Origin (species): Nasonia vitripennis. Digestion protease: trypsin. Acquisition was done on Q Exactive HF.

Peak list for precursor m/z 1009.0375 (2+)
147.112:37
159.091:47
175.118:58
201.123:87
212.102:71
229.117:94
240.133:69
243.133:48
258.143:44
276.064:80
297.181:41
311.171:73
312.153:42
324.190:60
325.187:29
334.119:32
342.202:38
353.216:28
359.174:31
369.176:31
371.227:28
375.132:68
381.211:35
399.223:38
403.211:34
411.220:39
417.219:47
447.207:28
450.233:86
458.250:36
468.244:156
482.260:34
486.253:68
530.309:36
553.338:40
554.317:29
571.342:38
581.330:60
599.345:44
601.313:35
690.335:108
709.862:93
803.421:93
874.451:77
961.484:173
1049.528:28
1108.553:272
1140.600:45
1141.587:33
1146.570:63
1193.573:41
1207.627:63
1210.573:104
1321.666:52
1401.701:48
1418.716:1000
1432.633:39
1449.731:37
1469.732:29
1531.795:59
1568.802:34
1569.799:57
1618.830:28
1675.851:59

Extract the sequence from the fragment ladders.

Precursor neutral mass is 2016.060 Da (m/z 1009.0375, charge state 2+).

y series read C-terminus first; origin at water plus a proton (19.018):
y1 175.118: +156.100 = R
y3 417.219: +242.101 = a gap (could be N + Q, in either order)
y4 530.309: +113.090 = L/I
y5 690.335: +160.026 = C(+57.02)
y6 803.421: +113.086 = L/I
y7 874.451: +71.030 = A
y8 961.484: +87.033 = S
y9 1108.553: +147.069 = F
y10 1207.627: +99.074 = V
y11 1321.666: +114.039 = N
y12 1418.716: +97.050 = P
y13 1531.795: +113.079 = L/I
y14 1618.830: +87.035 = S
y15 1675.851: +57.021 = G
Between the last y ion and the whole peptide (MH+): 341.22 = an unread stretch

b series, read from the N-terminus, beginning at a proton (1.007):
b2 229.117: +228.110 = a gap (could be D + L/I, or E + V, or M + P, in either order)
b3 342.202: +113.085 = L/I
b4 399.223: +57.021 = G
b5 486.253: +87.030 = S

Sequence with mass gaps: {228.110}LGSLPNVFSALC[Carbamidomethyl]L{242.101}R. I and L are not distinguished.

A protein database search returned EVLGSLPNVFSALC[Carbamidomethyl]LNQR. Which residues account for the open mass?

The gap of 228.110 is EV, calculated 228.111.
The gap of 242.101 is NQ, calculated 242.102.
Its calculated mass is 2016.046 Da, and the precursor gives 2016.060.

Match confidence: 0.90
Annotated peaks: 175.118 = y1 | 201.123 = a2 | 212.102 = int. PN | 229.117 = b2 | 240.133 = int. LGS-H2O | 258.143 = int. LGS | 311.171 = int. PNV | 324.190 = b3-H2O | 325.187 = int. LPN | 342.202 = b3 | 371.227 = a4 | 381.211 = b4-H2O | 399.223 = b4 | 417.219 = y3 | 468.244 = b5-H2O | 486.253 = b5 | 530.309 = y4 | 581.330 = b6-H2O | 690.335 = y5 | 709.862 = y12²⁺ | 803.421 = y6 | 874.451 = y7 | 961.484 = y8 | 1108.553 = y9 | 1207.627 = y10 | 1321.666 = y11 | 1401.701 = y12-NH3 | 1418.716 = y12 | 1469.732 = b14-H2O | 1531.795 = y13 | 1618.830 = y14 | 1675.851 = y15